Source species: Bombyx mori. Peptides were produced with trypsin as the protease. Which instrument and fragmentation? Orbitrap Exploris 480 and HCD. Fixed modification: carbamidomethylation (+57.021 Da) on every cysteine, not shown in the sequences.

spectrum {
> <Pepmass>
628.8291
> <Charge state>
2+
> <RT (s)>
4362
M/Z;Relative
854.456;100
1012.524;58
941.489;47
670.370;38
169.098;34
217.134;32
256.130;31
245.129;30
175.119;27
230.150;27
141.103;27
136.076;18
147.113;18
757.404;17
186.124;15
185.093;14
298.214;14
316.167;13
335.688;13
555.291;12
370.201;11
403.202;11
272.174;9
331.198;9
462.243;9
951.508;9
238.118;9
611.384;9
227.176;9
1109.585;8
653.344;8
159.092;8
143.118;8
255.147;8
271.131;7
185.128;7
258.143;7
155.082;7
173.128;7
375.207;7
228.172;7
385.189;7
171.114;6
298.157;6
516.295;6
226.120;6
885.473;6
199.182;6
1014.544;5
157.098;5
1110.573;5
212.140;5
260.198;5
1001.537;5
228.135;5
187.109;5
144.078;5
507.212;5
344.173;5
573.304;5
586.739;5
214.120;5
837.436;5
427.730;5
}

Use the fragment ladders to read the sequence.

The precursor ion (m/z 628.8291, charge 2+) has a neutral mass of 1255.644 Da.

In the y series, reading runs from the C-terminus and begins at water plus a proton (19.018):
y1 175.119: +156.101 = R
y2 272.174: +97.055 = P
y4 516.295: +244.121 = a mass that would fit F + P, or L/I + M
y6 670.370: +154.075 = a mass that would fit G + P
y7 757.404: +87.034 = S
y8 854.456: +97.052 = P
y9 941.489: +87.033 = S
y10 1012.524: +71.035 = A
y11 1109.585: +97.061 = P
The gap from the last y ion to the whole peptide (MH+) is 147.07, which corresponds to F

b-ion series, N-terminus onward, starting at 1.007 (a proton):
b2 245.129: +244.122 = a mass that would fit F + P, or L/I + M
b3 316.167: +71.038 = A
b4 403.202: +87.035 = S

Result: FPASPS{154.075}{244.121}PR, incomplete where a mass is shown.

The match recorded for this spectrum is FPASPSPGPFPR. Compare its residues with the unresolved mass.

Gap 154.075 -> PG (154.074)
Gap 244.121 -> PF (244.121)
Its calculated mass is 1255.635 Da, and the precursor gives 1255.644.

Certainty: 90%
Annotation: internal PA-CO 141.103 | internal PG 155.082 | internal SP-CO 157.098 | internal PA 169.098 | y1 175.119 | internal SP 185.093 | a2 217.134 | internal PAS-H2O 238.118 | b2 245.129 | y2-NH3 255.147 | internal PAS 256.130 | y2 272.174 | b3-H2O 298.157 | b3 316.167 | y6(2+) 335.688 | y7-H2O(2+) 370.201 | a4 375.207 | b4-H2O 385.189 | b4 403.202 | y8(2+) 427.730 | y9-H2O(2+) 462.243 | y4 516.295 | y11(2+) 555.291 | y6-NH3 653.344 | y6 670.370 | y7 757.404 | y8-NH3 837.436 | y8 854.456 | y9 941.489 | y10 1012.524 | y11 1109.585